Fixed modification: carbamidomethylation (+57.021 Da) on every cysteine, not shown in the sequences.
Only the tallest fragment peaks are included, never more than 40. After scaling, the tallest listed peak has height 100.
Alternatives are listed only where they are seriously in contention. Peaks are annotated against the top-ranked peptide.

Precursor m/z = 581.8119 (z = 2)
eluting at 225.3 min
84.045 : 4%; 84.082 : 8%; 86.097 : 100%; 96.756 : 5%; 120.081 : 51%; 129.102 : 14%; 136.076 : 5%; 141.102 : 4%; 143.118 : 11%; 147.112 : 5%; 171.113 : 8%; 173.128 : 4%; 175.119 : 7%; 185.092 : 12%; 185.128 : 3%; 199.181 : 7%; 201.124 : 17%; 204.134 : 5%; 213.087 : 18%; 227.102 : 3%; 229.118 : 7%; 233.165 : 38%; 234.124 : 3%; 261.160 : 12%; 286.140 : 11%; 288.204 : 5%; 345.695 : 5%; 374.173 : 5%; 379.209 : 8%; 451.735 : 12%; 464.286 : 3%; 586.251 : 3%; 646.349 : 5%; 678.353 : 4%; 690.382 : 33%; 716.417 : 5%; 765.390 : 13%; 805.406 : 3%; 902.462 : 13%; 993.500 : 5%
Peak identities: 147.112 (y1+), 204.134 (y2+), 464.286 (y4+), 690.382 (y6+), 345.695 (y6++), 805.406 (y7+), 902.462 (y8+), 451.735 (y8++), 261.160 (b2+), 129.102 (y1-H2O+), 233.165 (a2+), 185.092 (PD-CO internal), 213.087 (PD internal), 227.102 (PE internal), 374.173 (PEF internal), 586.251 (PDPEF internal), 84.045 (immonium E-H2O), 84.082 (immonium K-NH3), 86.097 (immonium L/I), 120.081 (immonium F)
Candidates: {"IFPDPEFIGK": 0.99}
Modified residues: none
Molecular formula: C57H83N11O15
Theoretical neutral mass: 1161.6070 Da
Error: +1.9 ppm
Neutral mass: 1161.609 Da
Stretches of unproven order: I1-F2, P5-E6, F7-I8
Looks chimeric with: VADISLADFGR [z=2] - 171.113 (b2+), 175.119 (y1+), 286.140 (b3+), 379.209 (y3+), 678.353 (y6+), 765.390 (y7+), 993.500 (y9+)

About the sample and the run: The material is from Trichoplax sp. H2. Proteolysis: trypsin. Data were collected with HCD fragmentation on Q Exactive.